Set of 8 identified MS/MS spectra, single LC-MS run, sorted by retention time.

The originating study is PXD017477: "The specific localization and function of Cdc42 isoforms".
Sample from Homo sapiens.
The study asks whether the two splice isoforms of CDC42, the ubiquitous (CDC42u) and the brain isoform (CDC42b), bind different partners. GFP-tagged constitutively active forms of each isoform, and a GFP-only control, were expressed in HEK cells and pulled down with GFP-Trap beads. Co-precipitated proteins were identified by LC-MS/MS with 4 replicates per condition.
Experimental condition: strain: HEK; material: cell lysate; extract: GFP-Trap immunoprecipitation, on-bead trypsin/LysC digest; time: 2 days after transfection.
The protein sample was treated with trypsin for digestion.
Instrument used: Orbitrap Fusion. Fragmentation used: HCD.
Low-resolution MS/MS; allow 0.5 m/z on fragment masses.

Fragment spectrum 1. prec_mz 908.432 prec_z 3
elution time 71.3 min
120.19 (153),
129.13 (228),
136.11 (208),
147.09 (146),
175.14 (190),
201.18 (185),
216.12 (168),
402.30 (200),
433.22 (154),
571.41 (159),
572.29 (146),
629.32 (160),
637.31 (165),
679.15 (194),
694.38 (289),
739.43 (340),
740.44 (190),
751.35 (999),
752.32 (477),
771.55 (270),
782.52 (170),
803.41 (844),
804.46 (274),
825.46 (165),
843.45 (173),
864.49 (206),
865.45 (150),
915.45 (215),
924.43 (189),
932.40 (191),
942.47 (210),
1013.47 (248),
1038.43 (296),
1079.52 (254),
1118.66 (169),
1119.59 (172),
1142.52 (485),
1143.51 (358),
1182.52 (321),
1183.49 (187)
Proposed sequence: AYHEQLTVAEITNACFEPANQM[+15.9949]VK (90%)
Identified fragments:
120.19 (153) = immonium F,
129.13 (228) = y1-H2O,
136.11 (208) = immonium Y,
147.09 (146) = y1,
175.14 (190) = unknown,
201.18 (185) = unknown,
216.12 (168) = unknown,
402.30 (200) = y7²⁺,
433.22 (154) = unknown,
571.41 (159) = unknown,
572.29 (146) = unknown,
629.32 (160) = b5,
637.31 (165) = unknown,
679.15 (194) = b12²⁺,
694.38 (289) = unknown,
739.43 (340) = unknown,
740.44 (190) = unknown,
751.35 (999) = unknown,
752.32 (477) = unknown,
771.55 (270) = b14²⁺,
782.52 (170) = y14-H2O²⁺,
803.41 (844) = y7,
804.46 (274) = y7+i,
825.46 (165) = b7-H2O,
843.45 (173) = b7,
864.49 (206) = unknown,
865.45 (150) = unknown,
915.45 (215) = y8-NH3,
924.43 (189) = b8-H2O,
932.40 (191) = y8,
942.47 (210) = b8,
1013.47 (248) = b9,
1038.43 (296) = unknown,
1079.52 (254) = y9,
1118.66 (169) = unknown,
1119.59 (172) = unknown,
1142.52 (485) = b10,
1143.51 (358) = b10+i,
1182.52 (321) = y10,
1183.49 (187) = y10+i

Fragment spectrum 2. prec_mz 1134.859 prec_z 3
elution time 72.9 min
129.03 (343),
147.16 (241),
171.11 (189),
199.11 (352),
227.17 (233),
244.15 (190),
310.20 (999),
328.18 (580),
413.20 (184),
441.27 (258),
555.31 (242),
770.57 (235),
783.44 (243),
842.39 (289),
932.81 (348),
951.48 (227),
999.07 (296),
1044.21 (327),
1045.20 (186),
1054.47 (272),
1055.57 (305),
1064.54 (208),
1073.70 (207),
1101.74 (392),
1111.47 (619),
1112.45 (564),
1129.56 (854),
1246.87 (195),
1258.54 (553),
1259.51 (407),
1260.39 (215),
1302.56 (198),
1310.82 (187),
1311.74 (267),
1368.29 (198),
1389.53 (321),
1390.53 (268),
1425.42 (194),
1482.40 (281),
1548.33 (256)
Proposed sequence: TPELNLDQFHDKTPYTIMFGPDKCGEDYK (90%)
Identified fragments:
129.03 (343) = y1-H2O,
147.16 (241) = y1,
171.11 (189) = a2,
199.11 (352) = b2,
227.17 (233) = unknown,
244.15 (190) = unknown,
310.20 (999) = y2,
328.18 (580) = b3,
413.20 (184) = unknown,
441.27 (258) = b4,
555.31 (242) = b5,
770.57 (235) = b13²⁺,
783.44 (243) = b7,
842.39 (289) = y7,
932.81 (348) = y16²⁺,
951.48 (227) = unknown,
999.07 (296) = unknown,
1044.21 (327) = unknown,
1045.20 (186) = unknown,
1054.47 (272) = y9,
1055.57 (305) = unknown,
1064.54 (208) = unknown,
1073.70 (207) = unknown,
1101.74 (392) = unknown,
1111.47 (619) = y10,
1112.45 (564) = unknown,
1129.56 (854) = unknown,
1246.87 (195) = y21²⁺,
1258.54 (553) = y11,
1259.51 (407) = y11+i,
1260.39 (215) = unknown,
1302.56 (198) = unknown,
1310.82 (187) = y22²⁺,
1311.74 (267) = unknown,
1368.29 (198) = y23²⁺,
1389.53 (321) = y12,
1390.53 (268) = y12+i,
1425.42 (194) = b25²⁺,
1482.40 (281) = unknown,
1548.33 (256) = unknown

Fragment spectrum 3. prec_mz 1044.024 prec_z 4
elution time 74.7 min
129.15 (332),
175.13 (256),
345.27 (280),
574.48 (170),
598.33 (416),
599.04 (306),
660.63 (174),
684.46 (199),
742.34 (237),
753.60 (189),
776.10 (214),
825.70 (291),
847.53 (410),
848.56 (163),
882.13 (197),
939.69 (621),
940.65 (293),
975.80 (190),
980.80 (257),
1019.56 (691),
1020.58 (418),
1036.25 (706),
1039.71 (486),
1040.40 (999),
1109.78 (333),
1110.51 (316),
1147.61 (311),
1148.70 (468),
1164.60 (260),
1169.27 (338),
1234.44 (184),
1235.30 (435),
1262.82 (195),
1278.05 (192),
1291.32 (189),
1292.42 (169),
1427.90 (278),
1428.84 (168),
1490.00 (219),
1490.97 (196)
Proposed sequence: KPRPTRAEGSDVANAVLDGADCIMLSGETAKGDYPLEAVR (90%)
Identified fragments:
129.15 (332) = unknown,
175.13 (256) = y1,
345.27 (280) = y3,
574.48 (170) = y10²⁺,
598.33 (416) = b11²⁺,
599.04 (306) = unknown,
660.63 (174) = y12²⁺,
684.46 (199) = y6,
742.34 (237) = b22³⁺,
753.60 (189) = y14²⁺,
776.10 (214) = b15²⁺,
825.70 (291) = b16²⁺,
847.53 (410) = y7,
848.56 (163) = y7+i,
882.13 (197) = b17²⁺,
939.69 (621) = b18²⁺,
940.65 (293) = unknown,
975.80 (190) = y18²⁺,
980.80 (257) = unknown,
1019.56 (691) = y9,
1020.58 (418) = y9+i,
1036.25 (706) = unknown,
1039.71 (486) = p-H2O⁴⁺,
1040.40 (999) = unknown,
1109.78 (333) = b33³⁺,
1110.51 (316) = unknown,
1147.61 (311) = y10,
1148.70 (468) = y22²⁺,
1164.60 (260) = unknown,
1169.27 (338) = b23²⁺,
1234.44 (184) = b24²⁺ or b36³⁺,
1235.30 (435) = unknown,
1262.82 (195) = y24²⁺,
1278.05 (192) = unknown,
1291.32 (189) = b25²⁺,
1292.42 (169) = unknown,
1427.90 (278) = b28²⁺,
1428.84 (168) = unknown,
1490.00 (219) = y29²⁺,
1490.97 (196) = unknown

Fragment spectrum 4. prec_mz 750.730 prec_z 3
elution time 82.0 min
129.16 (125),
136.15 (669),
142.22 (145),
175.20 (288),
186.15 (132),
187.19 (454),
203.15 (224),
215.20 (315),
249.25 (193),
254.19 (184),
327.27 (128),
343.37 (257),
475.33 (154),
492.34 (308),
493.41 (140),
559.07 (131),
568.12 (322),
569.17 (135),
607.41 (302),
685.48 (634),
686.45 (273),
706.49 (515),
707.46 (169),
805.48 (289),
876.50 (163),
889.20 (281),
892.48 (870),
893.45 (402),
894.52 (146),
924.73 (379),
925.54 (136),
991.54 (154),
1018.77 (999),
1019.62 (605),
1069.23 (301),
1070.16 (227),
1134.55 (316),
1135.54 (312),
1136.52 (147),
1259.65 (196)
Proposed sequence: LTGMAFRVPTANVSVVDLTCR (90%)
Identified fragments:
129.16 (125) = unknown,
136.15 (669) = unknown,
142.22 (145) = unknown,
175.20 (288) = y1,
186.15 (132) = unknown,
187.19 (454) = a2,
203.15 (224) = unknown,
215.20 (315) = b2,
249.25 (193) = unknown,
254.19 (184) = b3-H2O,
327.27 (128) = unknown,
343.37 (257) = unknown,
475.33 (154) = y4-NH3,
492.34 (308) = y4,
493.41 (140) = unknown,
559.07 (131) = unknown,
568.12 (322) = unknown,
569.17 (135) = unknown,
607.41 (302) = y5,
685.48 (634) = unknown,
686.45 (273) = unknown,
706.49 (515) = y6,
707.46 (169) = y6+i,
805.48 (289) = y7,
876.50 (163) = b8,
889.20 (281) = y16²⁺,
892.48 (870) = y8,
893.45 (402) = y8+i,
894.52 (146) = unknown,
924.73 (379) = y17²⁺,
925.54 (136) = unknown,
991.54 (154) = y9,
1018.77 (999) = y19²⁺,
1019.62 (605) = unknown,
1069.23 (301) = y20²⁺,
1070.16 (227) = unknown,
1134.55 (316) = unknown,
1135.54 (312) = unknown,
1136.52 (147) = unknown,
1259.65 (196) = b12

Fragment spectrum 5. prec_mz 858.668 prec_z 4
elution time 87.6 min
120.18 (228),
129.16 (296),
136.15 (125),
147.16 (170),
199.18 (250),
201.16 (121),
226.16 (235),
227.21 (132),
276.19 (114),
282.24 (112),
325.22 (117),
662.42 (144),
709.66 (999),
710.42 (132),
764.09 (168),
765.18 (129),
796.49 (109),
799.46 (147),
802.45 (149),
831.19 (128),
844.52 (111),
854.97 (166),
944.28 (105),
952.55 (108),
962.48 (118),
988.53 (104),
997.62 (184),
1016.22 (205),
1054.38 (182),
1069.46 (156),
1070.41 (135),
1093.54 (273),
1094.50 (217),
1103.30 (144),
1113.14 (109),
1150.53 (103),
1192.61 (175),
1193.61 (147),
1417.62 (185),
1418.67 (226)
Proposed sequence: LLDENKDSLINFKEFVTGMSGMYHGDLTEK (90%)
Mods: none | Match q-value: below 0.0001
Identified fragments:
120.18 (228) = immonium F,
129.16 (296) = y1-H2O,
136.15 (125) = immonium Y,
147.16 (170) = y1,
199.18 (250) = a2,
201.16 (121) = unknown,
226.16 (235) = unknown,
227.21 (132) = unknown,
276.19 (114) = y2,
282.24 (112) = unknown,
325.22 (117) = unknown,
662.42 (144) = y6,
709.66 (999) = unknown,
710.42 (132) = unknown,
764.09 (168) = y14²⁺,
765.18 (129) = unknown,
796.49 (109) = unknown,
799.46 (147) = y7,
802.45 (149) = y21³⁺,
831.19 (128) = unknown,
844.52 (111) = unknown,
854.97 (166) = unknown,
944.28 (105) = unknown,
952.55 (108) = unknown,
962.48 (118) = y8,
988.53 (104) = unknown,
997.62 (184) = unknown,
1016.22 (205) = unknown,
1054.38 (182) = unknown,
1069.46 (156) = y28³⁺,
1070.41 (135) = unknown,
1093.54 (273) = y9,
1094.50 (217) = y9+i,
1103.30 (144) = unknown,
1113.14 (109) = unknown,
1150.53 (103) = y10,
1192.61 (175) = unknown,
1193.61 (147) = unknown,
1417.62 (185) = unknown,
1418.67 (226) = unknown

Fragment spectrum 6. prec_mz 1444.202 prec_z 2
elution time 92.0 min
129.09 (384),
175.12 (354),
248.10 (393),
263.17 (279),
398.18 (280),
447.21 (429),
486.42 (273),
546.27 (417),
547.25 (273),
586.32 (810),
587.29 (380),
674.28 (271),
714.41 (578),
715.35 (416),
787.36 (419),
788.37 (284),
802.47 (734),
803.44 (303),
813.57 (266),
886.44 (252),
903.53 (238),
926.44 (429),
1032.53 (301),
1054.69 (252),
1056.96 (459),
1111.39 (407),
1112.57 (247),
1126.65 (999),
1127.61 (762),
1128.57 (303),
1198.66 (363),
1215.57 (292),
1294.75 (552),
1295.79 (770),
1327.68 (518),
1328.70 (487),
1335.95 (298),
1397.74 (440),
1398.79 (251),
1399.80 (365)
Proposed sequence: LLEGDGGPNTGGMGAYCPAPQVSNDLLLK (90%)
Identified fragments:
129.09 (384) = y1-H2O,
175.12 (354) = unknown,
248.10 (393) = unknown,
263.17 (279) = unknown,
398.18 (280) = unknown,
447.21 (429) = unknown,
486.42 (273) = y4,
546.27 (417) = unknown,
547.25 (273) = unknown,
586.32 (810) = unknown,
587.29 (380) = unknown,
674.28 (271) = unknown,
714.41 (578) = unknown,
715.35 (416) = unknown,
787.36 (419) = unknown,
788.37 (284) = unknown,
802.47 (734) = y7,
803.44 (303) = y7+i,
813.57 (266) = unknown,
886.44 (252) = unknown,
903.53 (238) = unknown,
926.44 (429) = a10,
1032.53 (301) = unknown,
1054.69 (252) = unknown,
1056.96 (459) = unknown,
1111.39 (407) = unknown,
1112.57 (247) = unknown,
1126.65 (999) = y10,
1127.61 (762) = y10+i,
1128.57 (303) = unknown,
1198.66 (363) = unknown,
1215.57 (292) = unknown,
1294.75 (552) = y12,
1295.79 (770) = unknown,
1327.68 (518) = b15,
1328.70 (487) = b15+i,
1335.95 (298) = unknown,
1397.74 (440) = y13,
1398.79 (251) = y13+i,
1399.80 (365) = unknown

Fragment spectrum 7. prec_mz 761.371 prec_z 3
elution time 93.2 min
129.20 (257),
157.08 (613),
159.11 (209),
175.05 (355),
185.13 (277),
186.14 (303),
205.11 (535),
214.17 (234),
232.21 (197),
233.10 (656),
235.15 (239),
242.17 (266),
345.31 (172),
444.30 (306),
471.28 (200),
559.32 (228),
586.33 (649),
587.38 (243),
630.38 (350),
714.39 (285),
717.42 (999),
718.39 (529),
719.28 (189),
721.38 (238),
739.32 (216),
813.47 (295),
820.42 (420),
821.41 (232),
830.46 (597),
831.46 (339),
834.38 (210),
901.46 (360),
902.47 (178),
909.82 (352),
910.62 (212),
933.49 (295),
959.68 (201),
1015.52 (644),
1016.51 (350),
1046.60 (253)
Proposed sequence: TMMACGGSIQTSVNALSADVLGR (90%)
Identified fragments:
129.20 (257) = unknown,
157.08 (613) = y1-H2O,
159.11 (209) = unknown,
175.05 (355) = y1,
185.13 (277) = unknown,
186.14 (303) = unknown,
205.11 (535) = a2,
214.17 (234) = y2-H2O,
232.21 (197) = y2,
233.10 (656) = b2,
235.15 (239) = unknown,
242.17 (266) = unknown,
345.31 (172) = y3,
444.30 (306) = y4,
471.28 (200) = unknown,
559.32 (228) = y5,
586.33 (649) = unknown,
587.38 (243) = unknown,
630.38 (350) = y6,
714.39 (285) = unknown,
717.42 (999) = y7,
718.39 (529) = y7+i,
719.28 (189) = unknown,
721.38 (238) = unknown,
739.32 (216) = b8,
813.47 (295) = y8-NH3,
820.42 (420) = unknown,
821.41 (232) = unknown,
830.46 (597) = y8,
831.46 (339) = y8+i,
834.38 (210) = b9-H2O,
901.46 (360) = y9,
902.47 (178) = y9+i,
909.82 (352) = unknown,
910.62 (212) = unknown,
933.49 (295) = unknown,
959.68 (201) = unknown,
1015.52 (644) = y10,
1016.51 (350) = y10+i,
1046.60 (253) = unknown

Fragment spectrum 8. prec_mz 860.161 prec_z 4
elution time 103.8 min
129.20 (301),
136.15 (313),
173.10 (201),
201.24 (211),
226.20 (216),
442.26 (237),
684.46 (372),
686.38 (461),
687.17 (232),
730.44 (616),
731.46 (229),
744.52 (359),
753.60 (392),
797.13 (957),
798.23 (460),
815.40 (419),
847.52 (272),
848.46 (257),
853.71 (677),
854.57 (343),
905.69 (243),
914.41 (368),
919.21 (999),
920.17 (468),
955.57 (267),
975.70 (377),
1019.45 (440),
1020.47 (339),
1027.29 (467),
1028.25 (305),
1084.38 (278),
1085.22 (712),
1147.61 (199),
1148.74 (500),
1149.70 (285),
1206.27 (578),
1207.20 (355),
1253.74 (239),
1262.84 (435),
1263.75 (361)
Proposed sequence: AEGSDVANAVLDGADCIMLSGETAKGDYPLEAVR (90%)
Identified fragments:
129.20 (301) = unknown,
136.15 (313) = immonium Y,
173.10 (201) = unknown,
201.24 (211) = b2,
226.20 (216) = unknown,
442.26 (237) = b5-H2O,
684.46 (372) = y6,
686.38 (461) = unknown,
687.17 (232) = unknown,
730.44 (616) = unknown,
731.46 (229) = unknown,
744.52 (359) = b8,
753.60 (392) = y14²⁺,
797.13 (957) = y15²⁺,
798.23 (460) = unknown,
815.40 (419) = b9,
847.52 (272) = y7,
848.46 (257) = unknown,
853.71 (677) = y16²⁺,
854.57 (343) = unknown,
905.69 (243) = unknown,
914.41 (368) = b10,
919.21 (999) = y17²⁺,
920.17 (468) = unknown,
955.57 (267) = unknown,
975.70 (377) = y18²⁺,
1019.45 (440) = y9,
1020.47 (339) = y9+i,
1027.29 (467) = y19²⁺,
1028.25 (305) = unknown,
1084.38 (278) = y20²⁺,
1085.22 (712) = unknown,
1147.61 (199) = y10,
1148.74 (500) = y22²⁺,
1149.70 (285) = unknown,
1206.27 (578) = y23²⁺,
1207.20 (355) = unknown,
1253.74 (239) = y24-H2O²⁺ or b14-NH3,
1262.84 (435) = y24²⁺,
1263.75 (361) = unknown